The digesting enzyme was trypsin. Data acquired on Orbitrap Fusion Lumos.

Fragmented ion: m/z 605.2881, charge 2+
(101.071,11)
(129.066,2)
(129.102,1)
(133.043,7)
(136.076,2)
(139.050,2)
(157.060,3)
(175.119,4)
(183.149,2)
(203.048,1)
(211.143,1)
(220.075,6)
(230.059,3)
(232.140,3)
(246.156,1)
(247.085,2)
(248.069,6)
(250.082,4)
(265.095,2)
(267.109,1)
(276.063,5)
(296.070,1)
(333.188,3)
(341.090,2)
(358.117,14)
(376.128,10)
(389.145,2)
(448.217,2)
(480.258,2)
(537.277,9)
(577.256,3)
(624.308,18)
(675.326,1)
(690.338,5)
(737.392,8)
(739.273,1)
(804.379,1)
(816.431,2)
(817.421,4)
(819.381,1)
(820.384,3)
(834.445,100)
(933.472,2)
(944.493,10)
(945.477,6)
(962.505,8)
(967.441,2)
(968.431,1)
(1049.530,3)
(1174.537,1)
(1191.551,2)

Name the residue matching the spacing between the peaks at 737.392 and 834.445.
The gap comes to 97.053. The residue that fits is proline (P), residue mass 97.053.

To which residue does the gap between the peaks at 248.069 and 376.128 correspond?
The residue mass of glutamine (Q) is 128.059, which matches the gap of 128.059.

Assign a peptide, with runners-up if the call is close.
#1 C(+57.02)SQPLSGFSAR | 99%

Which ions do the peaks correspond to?
Q immonium at 101.071, a1+ at 133.043, y1+ at 175.119, int(PL-CO) at 183.149, int(PL) at 211.143, a2+ at 220.075, b2-H2O+ at 230.059, y2+ at 246.156, b2+ at 248.069, y3+ at 333.188, b3-H2O+ at 358.117, b3+ at 376.128, y4+ at 480.258, y5+ at 537.277, y6+ at 624.308, y7+ at 737.392, y8-H2O+ at 816.431, y8-NH3+ at 817.421, y8+ at 834.445, y9-H2O+ at 944.493, y9-NH3+ at 945.477, y9+ at 962.505, y10+ at 1049.530